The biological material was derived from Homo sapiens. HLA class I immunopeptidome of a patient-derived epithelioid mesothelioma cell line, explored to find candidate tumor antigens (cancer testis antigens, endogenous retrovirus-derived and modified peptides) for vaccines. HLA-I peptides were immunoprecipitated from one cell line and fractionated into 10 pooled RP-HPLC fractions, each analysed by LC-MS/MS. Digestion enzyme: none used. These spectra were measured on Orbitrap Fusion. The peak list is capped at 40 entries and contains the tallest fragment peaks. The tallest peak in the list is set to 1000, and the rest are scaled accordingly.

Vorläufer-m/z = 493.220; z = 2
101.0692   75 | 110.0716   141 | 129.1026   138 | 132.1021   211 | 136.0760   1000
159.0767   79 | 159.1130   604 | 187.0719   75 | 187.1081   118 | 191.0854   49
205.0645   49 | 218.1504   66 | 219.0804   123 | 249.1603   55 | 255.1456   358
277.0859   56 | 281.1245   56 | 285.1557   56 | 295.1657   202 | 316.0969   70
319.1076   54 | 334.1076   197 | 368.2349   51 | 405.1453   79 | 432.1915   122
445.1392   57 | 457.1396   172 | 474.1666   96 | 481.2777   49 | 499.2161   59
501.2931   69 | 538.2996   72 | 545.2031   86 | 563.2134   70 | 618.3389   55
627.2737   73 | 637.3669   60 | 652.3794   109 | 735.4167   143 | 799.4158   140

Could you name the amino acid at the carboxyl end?
Leucine or isoleucine, i.e. L/I.

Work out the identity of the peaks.
y1 +I (132.10) | y2 +Y (295.17) | b2 +GE (187.07) | b3 +M(+15.99) (334.11) | b4 +A (405.15) | b6 +SA (563.21) | b3-H2O (316.10) | b5-H2O (474.17) | b6-CH4SO (499.22) | b6-H2O (545.20) | b7-CH4SO (627.27) | a2 (159.08) | internal M(+15.99)A-CO (191.09) | internal M(+15.99)A (219.08) | internal EM(+15.99) (277.09) | imm. Y (136.08)

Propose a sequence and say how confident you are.
GEM(+15.99)ASAQYI (0.99)

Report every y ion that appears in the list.
y1 and y2.